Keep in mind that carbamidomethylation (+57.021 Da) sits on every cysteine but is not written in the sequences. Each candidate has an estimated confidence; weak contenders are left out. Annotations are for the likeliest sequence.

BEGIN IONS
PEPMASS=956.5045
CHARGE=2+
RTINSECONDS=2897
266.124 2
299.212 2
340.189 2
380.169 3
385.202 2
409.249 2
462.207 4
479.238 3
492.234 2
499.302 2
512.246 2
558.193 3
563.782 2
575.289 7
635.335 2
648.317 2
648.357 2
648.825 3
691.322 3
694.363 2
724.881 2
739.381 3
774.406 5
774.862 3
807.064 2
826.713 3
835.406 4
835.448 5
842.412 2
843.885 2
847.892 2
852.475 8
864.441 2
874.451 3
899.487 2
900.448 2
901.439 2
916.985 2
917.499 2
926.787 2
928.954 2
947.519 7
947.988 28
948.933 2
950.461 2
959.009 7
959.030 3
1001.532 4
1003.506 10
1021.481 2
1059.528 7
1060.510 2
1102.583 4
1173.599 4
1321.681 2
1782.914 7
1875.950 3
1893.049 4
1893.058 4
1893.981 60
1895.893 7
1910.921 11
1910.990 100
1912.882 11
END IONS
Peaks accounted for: {"y8": 874.45, "y10 +AD": 1060.51, "y11 +I": 1173.60, "b2 +QH": 266.12, "b3 +N": 380.17, "b4 +V": 479.24, "b6 +LF": 739.38, "b7 +I": 852.48, "y5-H2O": 499.30, "b4-NH3": 462.21, "b5-NH3": 575.29, "b7-NH3": 835.45, "prec-NH3^2": 947.99}
Possible identities:
* QHNVLFIADEVQ[Deamidated]TGIAR | 0.70

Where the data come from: Taxon: Chryseobacterium nematophagum. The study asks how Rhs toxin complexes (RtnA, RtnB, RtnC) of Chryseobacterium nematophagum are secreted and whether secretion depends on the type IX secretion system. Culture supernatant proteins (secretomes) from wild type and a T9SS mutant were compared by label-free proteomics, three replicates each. Experimental condition: material: culture supernatant (secreted proteins); genotype: wild type; time: overnight culture; extract: TCA precipitation. Proteins were proteolysed with trypsin. The peptides were measured on timsTOF HT.